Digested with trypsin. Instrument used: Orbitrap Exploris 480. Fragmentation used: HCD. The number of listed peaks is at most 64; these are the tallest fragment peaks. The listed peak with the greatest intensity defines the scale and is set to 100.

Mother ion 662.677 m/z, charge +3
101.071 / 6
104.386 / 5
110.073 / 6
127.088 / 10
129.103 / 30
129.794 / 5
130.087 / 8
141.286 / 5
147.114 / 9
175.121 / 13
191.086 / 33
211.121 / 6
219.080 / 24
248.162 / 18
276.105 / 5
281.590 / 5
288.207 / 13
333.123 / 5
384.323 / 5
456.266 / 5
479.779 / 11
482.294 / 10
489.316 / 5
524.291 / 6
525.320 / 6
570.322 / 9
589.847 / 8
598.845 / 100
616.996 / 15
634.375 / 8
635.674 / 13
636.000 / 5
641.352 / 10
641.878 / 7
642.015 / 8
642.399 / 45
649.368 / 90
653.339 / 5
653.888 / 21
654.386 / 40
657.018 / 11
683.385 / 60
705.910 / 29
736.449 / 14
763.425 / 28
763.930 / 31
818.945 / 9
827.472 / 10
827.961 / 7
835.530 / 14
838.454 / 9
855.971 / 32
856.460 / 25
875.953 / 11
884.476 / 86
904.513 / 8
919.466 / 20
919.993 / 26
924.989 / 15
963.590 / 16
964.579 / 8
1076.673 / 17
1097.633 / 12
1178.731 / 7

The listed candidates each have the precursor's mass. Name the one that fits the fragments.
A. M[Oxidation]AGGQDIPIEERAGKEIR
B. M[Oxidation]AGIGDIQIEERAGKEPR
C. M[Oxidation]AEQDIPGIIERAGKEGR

A = M[Oxidation]AGGQDIPIEERAGKEIR. Matched b and y fragment ions: 12 for A, 6 for B and 4 for C.

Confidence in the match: 99%
Fragment assignments:
175.121 y1
288.207 y2
479.779 y8++
649.368 y11++
705.910 y12++
763.425 y13++
855.971 y15++
884.476 y16++
919.993 y17++
219.080 b2
276.105 b3
333.123 b4
818.945 y14-NH3++
875.953 y16-NH3++
191.086 a2
101.071 Imm-Q
763.930 y13++ isotope